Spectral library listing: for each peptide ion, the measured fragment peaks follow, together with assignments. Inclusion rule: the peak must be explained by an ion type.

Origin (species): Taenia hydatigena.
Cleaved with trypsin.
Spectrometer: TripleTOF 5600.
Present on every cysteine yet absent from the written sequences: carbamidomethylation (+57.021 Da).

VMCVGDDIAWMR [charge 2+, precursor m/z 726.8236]
BEGIN PEAKS
175.121=100 [y1]
231.112=76 [b2]
306.163=116 [y2]
391.148=333 [b3]
475.206=93 [y3-17]
492.234=85 [y3]
546.251=62 [y4-17]
563.275=303 [y4]
676.358=297 [y5]
791.390=224 [y6]
906.420=193 [y7]
963.436=999 [y8]
1062.504=512 [y9]
1205.518=93 [y10-17]
1222.529=116 [y10]
END PEAKS
Confidence in the match: 0.99